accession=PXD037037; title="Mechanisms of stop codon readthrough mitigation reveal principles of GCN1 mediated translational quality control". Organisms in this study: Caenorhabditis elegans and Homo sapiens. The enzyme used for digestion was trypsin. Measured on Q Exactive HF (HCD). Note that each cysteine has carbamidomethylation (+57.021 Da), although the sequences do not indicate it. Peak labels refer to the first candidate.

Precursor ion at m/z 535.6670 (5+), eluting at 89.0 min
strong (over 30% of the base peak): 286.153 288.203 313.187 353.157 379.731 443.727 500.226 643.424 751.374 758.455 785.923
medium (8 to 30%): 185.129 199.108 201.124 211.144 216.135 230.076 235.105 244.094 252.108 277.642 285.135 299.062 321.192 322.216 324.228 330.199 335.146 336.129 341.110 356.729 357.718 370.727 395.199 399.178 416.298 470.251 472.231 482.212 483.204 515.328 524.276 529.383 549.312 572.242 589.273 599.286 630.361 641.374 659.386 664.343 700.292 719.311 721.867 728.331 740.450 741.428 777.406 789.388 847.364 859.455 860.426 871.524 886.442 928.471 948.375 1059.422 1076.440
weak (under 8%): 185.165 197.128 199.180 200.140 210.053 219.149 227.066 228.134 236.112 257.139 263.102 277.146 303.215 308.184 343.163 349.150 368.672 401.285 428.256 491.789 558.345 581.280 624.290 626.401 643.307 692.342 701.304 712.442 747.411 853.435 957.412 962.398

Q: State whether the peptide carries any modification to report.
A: Yes - deamidation on N18.

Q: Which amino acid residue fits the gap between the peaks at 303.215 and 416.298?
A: A residue mass of 113.084, that of leucine or isoleucine (L/I), matches the observed gap of 113.083.

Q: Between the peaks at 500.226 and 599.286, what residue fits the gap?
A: The separation is 99.060, consistent with valine (V) at residue mass 99.068.

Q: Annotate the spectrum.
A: y2 +RK = 303.215, y3 +L = 416.298, y4 +L = 529.383, y5 +N = 643.424, y5++ = 322.216, y6 +N[+0.9840] = 758.455, y6++ = 379.731, y7 +I = 871.524, y13++ = 785.923, y13+++ = 524.276, y14++ +F = 859.455, b3 +TNH = 353.157, b4 +F = 500.226, b5 +V = 599.286, b6 +E = 728.331, b9 +GGD = 957.412, y3-NH3++ = 200.140, y5-NH3 = 626.401, y6-NH3 = 741.428, y8-NH3++ = 491.789, y9-NH3++ = 549.312, y13-NH3++ = 777.406, b3-H2O = 335.146, b3-NH3 = 336.129, b4-H2O = 482.212, b4-NH3 = 483.204, b5-H2O = 581.280, b11-H2O++ = 572.242, a4 = 472.231, internal GGD = 230.076, internal EGG = 244.094, internal IN[+0.9840]N = 343.163, internal NHF = 399.178

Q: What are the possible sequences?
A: TNHFVEGGDFGNREDQIN[+0.9840]NLLRK - 98%

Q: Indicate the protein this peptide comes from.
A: Large ribosomal subunit protein uL30 (rpl-7, O01802, Caenorhabditis elegans), residues 220 to 242.

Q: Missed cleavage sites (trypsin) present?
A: n = 2; after R13 and R22.

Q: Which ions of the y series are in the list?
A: y2, y3, y4, y5, y6, y7, y13 and y14.